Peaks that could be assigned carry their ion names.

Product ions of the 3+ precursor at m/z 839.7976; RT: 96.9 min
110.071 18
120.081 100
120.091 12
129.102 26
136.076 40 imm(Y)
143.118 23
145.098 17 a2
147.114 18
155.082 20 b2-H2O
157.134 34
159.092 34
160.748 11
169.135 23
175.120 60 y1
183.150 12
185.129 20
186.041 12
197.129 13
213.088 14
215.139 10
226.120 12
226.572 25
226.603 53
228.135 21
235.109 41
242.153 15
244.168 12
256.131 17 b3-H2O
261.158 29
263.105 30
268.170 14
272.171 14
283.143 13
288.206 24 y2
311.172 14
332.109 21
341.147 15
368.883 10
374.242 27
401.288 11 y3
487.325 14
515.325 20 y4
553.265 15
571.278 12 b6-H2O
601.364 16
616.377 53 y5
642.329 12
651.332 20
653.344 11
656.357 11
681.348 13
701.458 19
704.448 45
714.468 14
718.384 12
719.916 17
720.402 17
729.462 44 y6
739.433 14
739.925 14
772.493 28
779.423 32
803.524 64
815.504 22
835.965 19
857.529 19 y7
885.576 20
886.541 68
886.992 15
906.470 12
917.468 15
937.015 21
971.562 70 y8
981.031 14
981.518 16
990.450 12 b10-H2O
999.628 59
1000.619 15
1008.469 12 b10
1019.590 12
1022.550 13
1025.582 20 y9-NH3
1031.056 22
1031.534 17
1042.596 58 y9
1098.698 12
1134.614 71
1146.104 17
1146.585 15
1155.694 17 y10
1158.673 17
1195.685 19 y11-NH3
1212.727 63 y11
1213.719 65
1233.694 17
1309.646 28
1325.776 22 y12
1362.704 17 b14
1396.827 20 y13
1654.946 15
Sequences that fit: {"ATTESVYNAALALGIANQLTNILR": "99%"}
Molecular formula: C110H185N31O36; Calculated mass: 2516.3599 Da; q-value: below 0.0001; Residues whose order the peaks leave open: A1-A10

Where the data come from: Source species: Arabidopsis thaliana. Experimental condition: strain: Col-0; genotype: wild type; treatment: 15N metabolic labelling. Cleavage enzyme: trypsin. Acquisition: HCD on Orbitrap Exploris 240.